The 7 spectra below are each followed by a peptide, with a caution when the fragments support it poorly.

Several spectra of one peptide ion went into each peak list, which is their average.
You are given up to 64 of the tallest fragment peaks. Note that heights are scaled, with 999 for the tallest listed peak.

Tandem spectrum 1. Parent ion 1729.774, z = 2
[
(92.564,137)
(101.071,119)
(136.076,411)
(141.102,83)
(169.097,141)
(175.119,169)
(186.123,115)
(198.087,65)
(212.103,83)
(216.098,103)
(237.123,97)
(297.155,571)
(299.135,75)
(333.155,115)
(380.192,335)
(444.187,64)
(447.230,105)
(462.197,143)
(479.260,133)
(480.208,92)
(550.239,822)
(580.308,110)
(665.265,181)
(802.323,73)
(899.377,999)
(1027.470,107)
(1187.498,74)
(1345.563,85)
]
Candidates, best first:
1) GGTYTPAQTVTLGDETYQVMSAC[Carbamidomethyl]KPHDCGSQR [0.90]
Chemical formula: C143H224N42O52S3; Calculated mass: 3457.5337 Da; Cleavages seen: 11 of 31; Residues the ladder does not order: G1-T3, Y4-T5, P6-M20, S21-A22, G29-Q31
What each peak is:
[
(92.564,137) "none"
(101.071,119) "imm(Q)"
(136.076,411) "imm(Y)"
(141.102,83) "internal PA-28"
(169.097,141) "internal PA"
(175.119,169) "y1"
(186.123,115) "none"
(198.087,65) "b3-18"
(212.103,83) "none"
(216.098,103) "b3"
(237.123,97) "none"
(297.155,571) "internal PAQ"
(299.135,75) "none"
(333.155,115) "none"
(380.192,335) "none"
(444.187,64) "none"
(447.230,105) "y4"
(462.197,143) "b5-18"
(479.260,133) "none"
(480.208,92) "b5"
(550.239,822) "y5"
(580.308,110) "none"
(665.265,181) "y6"
(802.323,73) "y7"
(899.377,999) "y8"
(1027.470,107) "y9"
(1187.498,74) "y10"
(1345.563,85) "y12"
]

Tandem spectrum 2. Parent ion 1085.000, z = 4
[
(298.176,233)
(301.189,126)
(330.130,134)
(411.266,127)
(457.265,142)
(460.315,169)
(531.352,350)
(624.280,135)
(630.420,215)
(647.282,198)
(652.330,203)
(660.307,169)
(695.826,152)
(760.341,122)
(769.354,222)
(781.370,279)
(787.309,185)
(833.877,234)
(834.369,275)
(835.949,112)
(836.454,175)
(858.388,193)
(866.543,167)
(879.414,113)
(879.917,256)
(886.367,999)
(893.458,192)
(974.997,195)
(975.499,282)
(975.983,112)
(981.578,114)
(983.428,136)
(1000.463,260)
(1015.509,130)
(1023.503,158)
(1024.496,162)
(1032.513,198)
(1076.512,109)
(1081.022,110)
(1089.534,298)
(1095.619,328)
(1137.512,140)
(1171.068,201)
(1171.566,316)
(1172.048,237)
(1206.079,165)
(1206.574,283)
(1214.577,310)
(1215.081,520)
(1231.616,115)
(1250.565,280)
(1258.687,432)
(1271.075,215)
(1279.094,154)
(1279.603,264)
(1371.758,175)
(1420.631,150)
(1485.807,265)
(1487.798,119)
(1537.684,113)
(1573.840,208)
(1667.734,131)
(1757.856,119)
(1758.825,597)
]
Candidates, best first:
1) FDGNTDHVPPGLSAEELESYN[Deamidated]DYDNANLYNDHVVASLIK [0.98]
Chemical formula: C190H278N48O69; Calculated mass: 4335.9720 Da; Cleavages seen: 23 of 38; Residues the ladder does not order: F1-H7, P10-G11, S13-E15, Y20-N21, N25-A26, H32-V33, S36-K39
What each peak is:
[
(298.176,233) "none"
(301.189,126) "none"
(330.130,134) "internal AEE"
(411.266,127) "none"
(457.265,142) "none"
(460.315,169) "y4"
(531.352,350) "y5"
(624.280,135) "none"
(630.420,215) "y6"
(647.282,198) "none"
(652.330,203) "none"
(660.307,169) "b13-18^2"
(695.826,152) "b14-18^2"
(760.341,122) "b15-18^2"
(769.354,222) "b15^2"
(781.370,279) "y20^3"
(787.309,185) "b7"
(833.877,234) "b16^2"
(834.369,275) "b16^2 iso1"
(835.949,112) "y15^2"
(836.454,175) "y15^2 iso1"
(858.388,193) "a8"
(866.543,167) "y8"
(879.414,113) "none"
(879.917,256) "none"
(886.367,999) "b8"
(893.458,192) "y16^2"
(974.997,195) "y17^2"
(975.499,282) "y17^2 iso1"
(975.983,112) "none"
(981.578,114) "y9"
(983.428,136) "b9"
(1000.463,260) "none"
(1015.509,130) "none"
(1023.503,158) "y18-18^2"
(1024.496,162) "none"
(1032.513,198) "y18^2"
(1076.512,109) "none"
(1081.022,110) "y19-18^2"
(1089.534,298) "none"
(1095.619,328) "y10"
(1137.512,140) "b11"
(1171.068,201) "none"
(1171.566,316) "y20^2"
(1172.048,237) "y20^2 iso1"
(1206.079,165) "y21-18^2"
(1206.574,283) "y21-17^2"
(1214.577,310) "none"
(1215.081,520) "y21^2"
(1231.616,115) "none"
(1250.565,280) "b12"
(1258.687,432) "y11"
(1271.075,215) "y22-17^2"
(1279.094,154) "none"
(1279.603,264) "y22^2"
(1371.758,175) "y12"
(1420.631,150) "none"
(1485.807,265) "y13"
(1487.798,119) "none"
(1537.684,113) "b15"
(1573.840,208) "none"
(1667.734,131) "none"
(1757.856,119) "none"
(1758.825,597) "none"
]

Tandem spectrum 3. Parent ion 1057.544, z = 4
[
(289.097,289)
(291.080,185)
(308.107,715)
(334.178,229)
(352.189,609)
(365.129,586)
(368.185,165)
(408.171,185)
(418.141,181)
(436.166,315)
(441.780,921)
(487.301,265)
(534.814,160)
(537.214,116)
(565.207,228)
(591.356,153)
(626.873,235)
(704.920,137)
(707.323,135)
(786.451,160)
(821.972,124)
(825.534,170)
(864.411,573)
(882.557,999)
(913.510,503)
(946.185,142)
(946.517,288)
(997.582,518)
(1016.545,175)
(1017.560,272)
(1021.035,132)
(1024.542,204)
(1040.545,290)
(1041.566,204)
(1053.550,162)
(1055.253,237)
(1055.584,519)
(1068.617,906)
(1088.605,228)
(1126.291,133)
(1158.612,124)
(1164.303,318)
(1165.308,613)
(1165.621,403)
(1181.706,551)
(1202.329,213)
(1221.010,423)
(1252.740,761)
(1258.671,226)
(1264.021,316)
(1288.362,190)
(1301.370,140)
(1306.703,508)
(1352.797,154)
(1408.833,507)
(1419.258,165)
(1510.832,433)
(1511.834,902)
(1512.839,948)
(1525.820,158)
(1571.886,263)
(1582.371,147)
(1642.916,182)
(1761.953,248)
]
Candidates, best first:
1) FC[Carbamidomethyl]GAEGLN[Deamidated]N[Deamidated]VITLSTFRNAEFLQAYGVAIADGPLKGLAAR [0.45]
2) FC[Carbamidomethyl]GAEGLNN[Deamidated]VITLSTFRN[Deamidated]AEFLQAYGVAIADGPLKGLAAR [0.20]
3) FC[Carbamidomethyl]GAEGLN[Deamidated]NVITLSTFRN[Deamidated]AEFLQAYGVAIADGPLKGLAAR [0.20]
Positional isomers that this scan does not fully resolve.
What each peak is, taking the likeliest candidate:
[
(289.097,289) "internal C[Carbamidomethyl]GA"
(291.080,185) "none"
(308.107,715) "b2"
(334.178,229) "none"
(352.189,609) "none"
(365.129,586) "b3"
(368.185,165) "none"
(408.171,185) "a4"
(418.141,181) "internal C[Carbamidomethyl]GAE"
(436.166,315) "b4"
(441.780,921) "y9^2"
(487.301,265) "y5"
(534.814,160) "y11^2"
(537.214,116) "a5"
(565.207,228) "b5"
(591.356,153) "y12^2"
(626.873,235) "y13^2"
(704.920,137) "y15^2"
(707.323,135) "none"
(786.451,160) "y16^2"
(821.972,124) "y17^2"
(825.534,170) "y8"
(864.411,573) "none"
(882.557,999) "y9"
(913.510,503) "none"
(946.185,142) "y27^3"
(946.517,288) "y27^3 iso1"
(997.582,518) "y10"
(1016.545,175) "none"
(1017.560,272) "y29^3"
(1021.035,132) "none"
(1024.542,204) "none"
(1040.545,290) "none"
(1041.566,204) "none"
(1053.550,162) "none"
(1055.253,237) "y30^3"
(1055.584,519) "y30^3 iso1"
(1068.617,906) "y11"
(1088.605,228) "none"
(1126.291,133) "none"
(1158.612,124) "none"
(1164.303,318) "none"
(1165.308,613) "none"
(1165.621,403) "none"
(1181.706,551) "y12"
(1202.329,213) "none"
(1221.010,423) "none"
(1252.740,761) "y13"
(1258.671,226) "none"
(1264.021,316) "none"
(1288.362,190) "y37^3"
(1301.370,140) "none"
(1306.703,508) "none"
(1352.797,154) "none"
(1408.833,507) "y15"
(1419.258,165) "none"
(1510.832,433) "none"
(1511.834,902) "none"
(1512.839,948) "none"
(1525.820,158) "y29^2"
(1571.886,263) "y16"
(1582.371,147) "y30^2"
(1642.916,182) "none"
(1761.953,248) "none"
]

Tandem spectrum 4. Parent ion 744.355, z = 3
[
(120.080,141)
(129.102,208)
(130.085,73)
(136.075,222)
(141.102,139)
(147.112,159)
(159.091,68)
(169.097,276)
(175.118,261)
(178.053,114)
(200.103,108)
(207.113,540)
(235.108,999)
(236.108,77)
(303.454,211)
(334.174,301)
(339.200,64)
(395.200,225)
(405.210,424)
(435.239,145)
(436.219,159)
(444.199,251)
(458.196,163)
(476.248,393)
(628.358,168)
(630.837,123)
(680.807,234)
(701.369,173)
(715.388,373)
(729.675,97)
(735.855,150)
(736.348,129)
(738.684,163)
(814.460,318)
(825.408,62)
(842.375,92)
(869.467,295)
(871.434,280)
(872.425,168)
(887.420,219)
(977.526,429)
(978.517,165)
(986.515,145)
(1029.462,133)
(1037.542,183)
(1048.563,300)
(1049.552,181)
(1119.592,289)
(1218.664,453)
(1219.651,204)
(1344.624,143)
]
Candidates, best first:
1) GERDTRGDTSWVPPEMIER [0.90]
Chemical formula: C93H147N29O33S; Calculated mass: 2230.0437 Da; Cleavages seen: 5 of 18; Residues the ladder does not order: G1-D4, T5-D8, T9-V12, P13-E15, M16-E18
What each peak is:
[
(120.080,141) "none"
(129.102,208) "none"
(130.085,73) "none"
(136.075,222) "none"
(141.102,139) "none"
(147.112,159) "none"
(159.091,68) "imm(W)"
(169.097,276) "none"
(175.118,261) "y1"
(178.053,114) "none"
(200.103,108) "none"
(207.113,540) "none"
(235.108,999) "none"
(236.108,77) "none"
(303.454,211) "none"
(334.174,301) "none"
(339.200,64) "none"
(395.200,225) "none"
(405.210,424) "none"
(435.239,145) "none"
(436.219,159) "y7^2"
(444.199,251) "b8^2"
(458.196,163) "b4"
(476.248,393) "none"
(628.358,168) "none"
(630.837,123) "none"
(680.807,234) "b12^2"
(701.369,173) "none"
(715.388,373) "none"
(729.675,97) "none"
(735.855,150) "none"
(736.348,129) "none"
(738.684,163) "precursor-17^3"
(814.460,318) "none"
(825.408,62) "none"
(842.375,92) "b15^2"
(869.467,295) "none"
(871.434,280) "y7"
(872.425,168) "y7 iso1"
(887.420,219) "none"
(977.526,429) "none"
(978.517,165) "none"
(986.515,145) "none"
(1029.462,133) "none"
(1037.542,183) "none"
(1048.563,300) "none"
(1049.552,181) "none"
(1119.592,289) "none"
(1218.664,453) "none"
(1219.651,204) "none"
(1344.624,143) "y11"
]

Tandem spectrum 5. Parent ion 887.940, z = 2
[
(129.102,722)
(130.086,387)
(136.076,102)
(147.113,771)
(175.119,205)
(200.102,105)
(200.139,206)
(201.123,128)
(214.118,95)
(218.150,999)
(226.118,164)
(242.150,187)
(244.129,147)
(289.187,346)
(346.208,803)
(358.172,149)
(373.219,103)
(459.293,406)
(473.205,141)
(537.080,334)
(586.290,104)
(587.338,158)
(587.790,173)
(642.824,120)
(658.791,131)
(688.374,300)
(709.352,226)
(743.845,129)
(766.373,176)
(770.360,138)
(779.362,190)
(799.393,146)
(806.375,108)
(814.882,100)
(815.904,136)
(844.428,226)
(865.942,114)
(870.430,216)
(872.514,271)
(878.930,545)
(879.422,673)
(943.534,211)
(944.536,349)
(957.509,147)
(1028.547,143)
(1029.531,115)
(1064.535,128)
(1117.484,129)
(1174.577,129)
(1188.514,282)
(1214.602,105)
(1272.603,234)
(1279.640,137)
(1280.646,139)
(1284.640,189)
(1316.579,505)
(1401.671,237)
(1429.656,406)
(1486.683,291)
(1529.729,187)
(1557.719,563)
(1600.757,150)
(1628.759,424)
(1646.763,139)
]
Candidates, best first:
1) FLDADGQALAAN[Deamidated]GGNLAR [0.90]
Chemical formula: C75H119N23O27; Calculated mass: 1773.8646 Da; Cleavages seen: 5 of 17; Residues the ladder does not order: F1-Q7, A10-L16
What each peak is:
[
(129.102,722) "none"
(130.086,387) "none"
(136.076,102) "none"
(147.113,771) "none"
(175.119,205) "y1"
(200.102,105) "none"
(200.139,206) "none"
(201.123,128) "none"
(214.118,95) "none"
(218.150,999) "none"
(226.118,164) "none"
(242.150,187) "none"
(244.129,147) "none"
(289.187,346) "none"
(346.208,803) "none"
(358.172,149) "b3-18"
(373.219,103) "none"
(459.293,406) "none"
(473.205,141) "none"
(537.080,334) "none"
(586.290,104) "none"
(587.338,158) "none"
(587.790,173) "none"
(642.824,120) "none"
(658.791,131) "none"
(688.374,300) "none"
(709.352,226) "none"
(743.845,129) "none"
(766.373,176) "none"
(770.360,138) "none"
(779.362,190) "none"
(799.393,146) "none"
(806.375,108) "none"
(814.882,100) "none"
(815.904,136) "none"
(844.428,226) "y9"
(865.942,114) "none"
(870.430,216) "none"
(872.514,271) "none"
(878.930,545) "precursor-18^2"
(879.422,673) "precursor-17^2"
(943.534,211) "none"
(944.536,349) "none"
(957.509,147) "y10"
(1028.547,143) "y11"
(1029.531,115) "none"
(1064.535,128) "none"
(1117.484,129) "none"
(1174.577,129) "none"
(1188.514,282) "none"
(1214.602,105) "none"
(1272.603,234) "none"
(1279.640,137) "none"
(1280.646,139) "none"
(1284.640,189) "none"
(1316.579,505) "none"
(1401.671,237) "none"
(1429.656,406) "none"
(1486.683,291) "none"
(1529.729,187) "b16"
(1557.719,563) "none"
(1600.757,150) "b17"
(1628.759,424) "none"
(1646.763,139) "none"
]

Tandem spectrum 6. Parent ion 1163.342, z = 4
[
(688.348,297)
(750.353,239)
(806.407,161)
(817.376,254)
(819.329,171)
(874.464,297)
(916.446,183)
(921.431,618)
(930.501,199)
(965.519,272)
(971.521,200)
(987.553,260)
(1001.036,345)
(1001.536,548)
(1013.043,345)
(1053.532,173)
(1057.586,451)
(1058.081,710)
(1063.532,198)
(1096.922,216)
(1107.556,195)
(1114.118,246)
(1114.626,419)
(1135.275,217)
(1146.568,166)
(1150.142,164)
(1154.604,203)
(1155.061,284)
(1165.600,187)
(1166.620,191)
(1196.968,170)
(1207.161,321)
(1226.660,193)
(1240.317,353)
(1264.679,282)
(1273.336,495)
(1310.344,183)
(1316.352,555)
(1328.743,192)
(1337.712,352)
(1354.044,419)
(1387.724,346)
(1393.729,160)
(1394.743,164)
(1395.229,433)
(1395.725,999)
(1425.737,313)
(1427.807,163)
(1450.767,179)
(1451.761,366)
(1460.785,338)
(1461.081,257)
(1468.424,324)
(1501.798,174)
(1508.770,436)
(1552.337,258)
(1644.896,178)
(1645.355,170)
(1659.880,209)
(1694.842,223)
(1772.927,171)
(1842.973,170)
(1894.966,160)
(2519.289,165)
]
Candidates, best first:
1) FTGAN[Deamidated]TLEVEGENGKTVINFDN[Deamidated]AIIAAGSRPIQLPFIPHEDPR [0.25]
2) FTGANTLEVEGEN[Deamidated]GKTVINFDN[Deamidated]AIIAAGSRPIQLPFIPHEDPR [0.25]
3) FTGAN[Deamidated]TLEVEGENGKTVIN[Deamidated]FDNAIIAAGSRPIQLPFIPHEDPR [0.15]
4) FTGANTLEVEGEN[Deamidated]GKTVIN[Deamidated]FDNAIIAAGSRPIQLPFIPHEDPR [0.15]
Positional isomers that this scan does not fully resolve.
What each peak is, taking the likeliest candidate:
[
(688.348,297) "b7-18"
(750.353,239) "y6"
(806.407,161) "none"
(817.376,254) "b8-18"
(819.329,171) "none"
(874.464,297) "none"
(916.446,183) "b9-18"
(921.431,618) "none"
(930.501,199) "y25^3"
(965.519,272) "y17^2"
(971.521,200) "none"
(987.553,260) "none"
(1001.036,345) "y18^2"
(1001.536,548) "y18^2 iso1"
(1013.043,345) "none"
(1053.532,173) "b20-17^2"
(1057.586,451) "y19^2"
(1058.081,710) "y19^2 iso1"
(1063.532,198) "b10"
(1096.922,216) "none"
(1107.556,195) "y9"
(1114.118,246) "y20^2"
(1114.626,419) "y20^2 iso1"
(1135.275,217) "none"
(1146.568,166) "none"
(1150.142,164) "none"
(1154.604,203) "none"
(1155.061,284) "none"
(1165.600,187) "none"
(1166.620,191) "none"
(1196.968,170) "none"
(1207.161,321) "y22^2"
(1226.660,193) "none"
(1240.317,353) "none"
(1264.679,282) "y23^2"
(1273.336,495) "none"
(1310.344,183) "none"
(1316.352,555) "none"
(1328.743,192) "none"
(1337.712,352) "none"
(1354.044,419) "none"
(1387.724,346) "b27-18^2"
(1393.729,160) "none"
(1394.743,164) "none"
(1395.229,433) "y25^2"
(1395.725,999) "y25^2 iso1"
(1425.737,313) "none"
(1427.807,163) "none"
(1450.767,179) "none"
(1451.761,366) "y26^2"
(1460.785,338) "none"
(1461.081,257) "none"
(1468.424,324) "none"
(1501.798,174) "y42^3"
(1508.770,436) "none"
(1552.337,258) "none"
(1644.896,178) "none"
(1645.355,170) "none"
(1659.880,209) "none"
(1694.842,223) "none"
(1772.927,171) "none"
(1842.973,170) "none"
(1894.966,160) "none"
(2519.289,165) "b24-18"
]

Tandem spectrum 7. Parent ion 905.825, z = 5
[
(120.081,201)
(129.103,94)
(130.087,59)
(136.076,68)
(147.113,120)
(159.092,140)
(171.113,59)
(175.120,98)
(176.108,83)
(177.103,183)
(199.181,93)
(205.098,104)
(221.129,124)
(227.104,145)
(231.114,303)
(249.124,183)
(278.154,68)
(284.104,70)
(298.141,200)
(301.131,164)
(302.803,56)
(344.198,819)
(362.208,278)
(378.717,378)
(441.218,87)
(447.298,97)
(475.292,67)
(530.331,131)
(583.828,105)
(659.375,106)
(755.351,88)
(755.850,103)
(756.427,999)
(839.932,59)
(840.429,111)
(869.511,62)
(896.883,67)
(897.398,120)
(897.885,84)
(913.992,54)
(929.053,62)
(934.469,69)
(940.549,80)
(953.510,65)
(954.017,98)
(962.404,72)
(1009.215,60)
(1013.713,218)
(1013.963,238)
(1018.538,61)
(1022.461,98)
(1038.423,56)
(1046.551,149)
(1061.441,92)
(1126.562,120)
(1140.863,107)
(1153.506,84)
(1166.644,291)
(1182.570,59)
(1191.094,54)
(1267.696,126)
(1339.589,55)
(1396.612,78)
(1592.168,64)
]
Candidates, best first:
1) FTLLPTC[Carbamidomethyl]C[Carbamidomethyl]LGNC[Carbamidomethyl]DKGPNMM[Oxidation]IDEDTHAHLTPEAIPELLER [0.45]
2) FTLLPTC[Carbamidomethyl]C[Carbamidomethyl]LGNC[Carbamidomethyl]DKGPNM[Oxidation]MIDEDTHAHLTPEAIPELLER [0.40]
Positional isomers that this scan does not fully resolve.
What each peak is, taking the likeliest candidate:
[
(120.081,201) "imm(F)"
(129.103,94) "none"
(130.087,59) "none"
(136.076,68) "none"
(147.113,120) "none"
(159.092,140) "none"
(171.113,59) "internal LG"
(175.120,98) "y1"
(176.108,83) "none"
(177.103,183) "none"
(199.181,93) "none"
(205.098,104) "none"
(221.129,124) "a2"
(227.104,145) "internal PE"
(231.114,303) "b2-18"
(249.124,183) "b2"
(278.154,68) "none"
(284.104,70) "none"
(298.141,200) "internal PEA"
(301.131,164) "none"
(302.803,56) "none"
(344.198,819) "b3-18"
(362.208,278) "b3"
(378.717,378) "y6^2"
(441.218,87) "none"
(447.298,97) "a4"
(475.292,67) "b4"
(530.331,131) "y4"
(583.828,105) "y10^2"
(659.375,106) "y5"
(755.351,88) "none"
(755.850,103) "none"
(756.427,999) "y6"
(839.932,59) "none"
(840.429,111) "none"
(869.511,62) "y7"
(896.883,67) "none"
(897.398,120) "none"
(897.885,84) "none"
(913.992,54) "y16^2"
(929.053,62) "none"
(934.469,69) "none"
(940.549,80) "y8"
(953.510,65) "none"
(954.017,98) "none"
(962.404,72) "none"
(1009.215,60) "none"
(1013.713,218) "none"
(1013.963,238) "none"
(1018.538,61) "none"
(1022.461,98) "none"
(1038.423,56) "none"
(1046.551,149) "none"
(1061.441,92) "none"
(1126.562,120) "none"
(1140.863,107) "none"
(1153.506,84) "none"
(1166.644,291) "y10"
(1182.570,59) "none"
(1191.094,54) "none"
(1267.696,126) "y11"
(1339.589,55) "none"
(1396.612,78) "none"
(1592.168,64) "none"
]

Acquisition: This sample is of Escherichia coli origin. For these spectra the fragmentation method was HCD.